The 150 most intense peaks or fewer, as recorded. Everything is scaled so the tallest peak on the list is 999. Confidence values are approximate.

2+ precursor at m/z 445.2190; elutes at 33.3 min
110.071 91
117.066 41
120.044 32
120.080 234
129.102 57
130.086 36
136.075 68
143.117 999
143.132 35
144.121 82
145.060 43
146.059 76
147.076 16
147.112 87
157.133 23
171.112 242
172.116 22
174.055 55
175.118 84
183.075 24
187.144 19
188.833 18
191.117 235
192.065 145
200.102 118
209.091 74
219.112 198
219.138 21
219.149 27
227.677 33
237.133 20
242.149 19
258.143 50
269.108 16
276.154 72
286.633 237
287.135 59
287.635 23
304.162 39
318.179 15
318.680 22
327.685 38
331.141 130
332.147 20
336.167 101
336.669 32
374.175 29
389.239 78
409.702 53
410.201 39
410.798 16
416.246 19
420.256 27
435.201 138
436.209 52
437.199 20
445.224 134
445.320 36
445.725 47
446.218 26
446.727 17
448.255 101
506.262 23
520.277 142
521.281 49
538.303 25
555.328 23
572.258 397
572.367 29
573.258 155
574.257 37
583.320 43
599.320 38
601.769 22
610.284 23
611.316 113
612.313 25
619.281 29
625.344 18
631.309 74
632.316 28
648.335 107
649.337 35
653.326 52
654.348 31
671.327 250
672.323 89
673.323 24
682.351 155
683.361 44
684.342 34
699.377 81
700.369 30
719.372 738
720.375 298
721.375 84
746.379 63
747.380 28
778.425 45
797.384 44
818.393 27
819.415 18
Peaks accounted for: y1 +R at 175.12; y2 +E at 304.16; y3 +M at 435.20; y4 +H at 572.26; y4^2 at 286.63; y5 +V at 671.33; y5^2 at 336.17; y6 +F at 818.39; y6^2 at 409.70; b2 +AF at 219.11; b3 +V at 318.18; a2 at 191.12; H immonium at 110.07; F immonium at 120.08; y4^2 13C at 287.14; y4^2 13C2 at 287.64; y5^2 13C at 336.67; y6^2 13C at 410.20; y4 13C at 573.26; y4 13C2 at 574.26
Best hit: AFVHMER
P(correct): 0.99
Modifications: none
Formula: C39H60N12O10S
Precursor error: -4.7 ppm
Share of listed intensity explained: 29%
Backbone bonds with an ion: 6 of 6
Precursor neutral mass: 888.423 Da
Stretches of unproven order: none

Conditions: The sample material stems from Homo sapiens. For digestion, trypsin was used. Acquisition details: instrument Orbitrap Exploris 480, fragmentation HCD.